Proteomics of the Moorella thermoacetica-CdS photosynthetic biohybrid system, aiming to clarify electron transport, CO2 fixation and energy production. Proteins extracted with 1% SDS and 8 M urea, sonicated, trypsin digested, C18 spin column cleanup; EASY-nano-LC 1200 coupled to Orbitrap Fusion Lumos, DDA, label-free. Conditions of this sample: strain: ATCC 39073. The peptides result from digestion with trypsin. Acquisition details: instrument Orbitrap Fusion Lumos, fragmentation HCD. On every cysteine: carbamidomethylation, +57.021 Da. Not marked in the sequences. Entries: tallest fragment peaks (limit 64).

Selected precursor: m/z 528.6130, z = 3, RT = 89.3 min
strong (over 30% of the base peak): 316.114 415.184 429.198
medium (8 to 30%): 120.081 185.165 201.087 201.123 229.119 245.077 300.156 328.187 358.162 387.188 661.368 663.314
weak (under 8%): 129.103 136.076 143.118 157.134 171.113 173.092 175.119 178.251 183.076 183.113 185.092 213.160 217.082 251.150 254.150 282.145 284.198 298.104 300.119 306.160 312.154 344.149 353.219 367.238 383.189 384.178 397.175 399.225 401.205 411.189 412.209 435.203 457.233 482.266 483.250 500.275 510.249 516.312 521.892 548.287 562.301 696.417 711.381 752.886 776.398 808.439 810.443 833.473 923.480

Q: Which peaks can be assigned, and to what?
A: y1 = 175.12 | y2 = 306.16 | y3 = 435.20 | y4 = 548.29 | y5 = 663.31 | y6 = 776.40 | b2 = 251.15 | b5 = 562.30 | b6 = 661.37 | b7 = 808.44 | Imm-F = 120.08

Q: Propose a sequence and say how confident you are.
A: LHPDVVFLDIEMR
Est. probability: 0.99
Next best: n/a

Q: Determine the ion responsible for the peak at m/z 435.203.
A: That's y3 at m/z 435.203, in other words the last 3 residues (EMR), charge 1+.

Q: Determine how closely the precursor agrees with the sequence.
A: That is an error of -0.4 ppm, since the calculated m/z is 528.6132.

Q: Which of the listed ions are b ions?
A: b2, b5, b6 and b7.